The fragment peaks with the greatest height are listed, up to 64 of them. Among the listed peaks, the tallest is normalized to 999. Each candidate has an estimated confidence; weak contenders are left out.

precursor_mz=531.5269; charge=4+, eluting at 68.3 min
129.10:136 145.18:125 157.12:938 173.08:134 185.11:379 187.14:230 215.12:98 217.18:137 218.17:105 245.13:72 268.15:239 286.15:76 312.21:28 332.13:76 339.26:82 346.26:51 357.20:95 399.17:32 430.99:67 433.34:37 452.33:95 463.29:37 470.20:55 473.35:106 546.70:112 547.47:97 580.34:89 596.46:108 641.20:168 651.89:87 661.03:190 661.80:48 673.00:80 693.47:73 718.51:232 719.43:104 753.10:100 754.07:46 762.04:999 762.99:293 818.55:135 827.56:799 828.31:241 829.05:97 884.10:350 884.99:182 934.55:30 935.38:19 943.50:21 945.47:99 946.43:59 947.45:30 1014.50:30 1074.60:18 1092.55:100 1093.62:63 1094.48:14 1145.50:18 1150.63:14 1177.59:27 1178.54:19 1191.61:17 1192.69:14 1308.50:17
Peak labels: y3 346.26, y5 580.34, y6 693.47, y8 945.47, y9 1092.55, y9^2 546.70, y10 1191.61, y10^2 596.46, y11^2 661.03, y12^2 718.51, y13^2 762.04, y14^2 827.56, y15^2 884.10, y16^2 934.55, b2 185.11, b4 357.20, b5 470.20, y1-H2O 129.10, y11-H2O^2 651.89, y13-H2O^2 753.10, y14-H2O^2 818.55, b4-H2O 339.26, b5-H2O 452.33, a2 157.12, y8^2 or y12-H2O^3 473.35, y8 iso1 946.43, y9 iso1 1093.62, y10 iso1 1192.69
First choice: AIATLMSDEVFHDIAYKAK [almost certain]
Modifications: none | Elemental formula: C96H151N23O29S | Intensity explained: 65% | Backbone bonds with an ion: 13 of 18 | Species: Mus musculus | Order not shown by the fragments: A1-I2, H12-D13, A15-Y16, K17-K19

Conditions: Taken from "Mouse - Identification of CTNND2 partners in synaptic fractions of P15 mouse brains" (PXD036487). The sample is from Mus musculus. The study seeks binding partners of the synaptic protein CTNND2 (delta-catenin) in developing synapses. Synaptic membrane fractions from postnatal day 15 mouse brains were immunoprecipitated with an anti-CTNND2 antibody or control rabbit IgG, and the bound proteins were identified by LC-MS/MS. The sample: strain: Swiss; material: brain synaptic membrane fraction; time: postnatal day 15. The sample was digested using trypsin. The instrument in this experiment was Orbitrap Fusion; ions were fragmented by HCD. Fragment m/z values are accurate only to about 0.5.